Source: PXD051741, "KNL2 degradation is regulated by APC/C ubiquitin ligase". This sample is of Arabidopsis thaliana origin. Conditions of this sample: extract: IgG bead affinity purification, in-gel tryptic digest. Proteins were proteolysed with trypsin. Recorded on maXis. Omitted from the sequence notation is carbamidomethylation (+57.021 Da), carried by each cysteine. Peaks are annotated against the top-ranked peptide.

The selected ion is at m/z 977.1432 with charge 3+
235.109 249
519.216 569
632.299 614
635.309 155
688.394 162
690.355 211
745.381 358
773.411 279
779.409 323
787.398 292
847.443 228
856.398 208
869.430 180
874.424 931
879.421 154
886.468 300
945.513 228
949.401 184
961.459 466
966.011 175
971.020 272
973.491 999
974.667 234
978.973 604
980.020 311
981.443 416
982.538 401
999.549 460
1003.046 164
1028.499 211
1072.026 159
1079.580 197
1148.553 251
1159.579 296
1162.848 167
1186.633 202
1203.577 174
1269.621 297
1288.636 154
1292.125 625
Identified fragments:
235.109 → b2
519.216 → y4
632.299 → y5
635.309 → y10-H2O²⁺
745.381 → y6
787.398 → b7
869.430 → b8-NH3
874.424 → y7
886.468 → b8
973.491 → y8
982.538 → b9-NH3
999.549 → b9
1072.026 → y18²⁺
1159.579 → y9
1269.621 → y10-H2O
Candidates:
1. AYIPVDQVINGEEVDQWVEILDNDR (prob. 0.90)
Modifications: none; Molecular formula: C129H197N33O45; Error: -2.2 ppm; Intensity explained: 49%; Bond coverage: 10 of 24; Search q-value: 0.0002; Observed mass: 2928.408 Da; Residues the ladder does not order: A1-Y2, I3-Q7, N10-Q16, D22-R25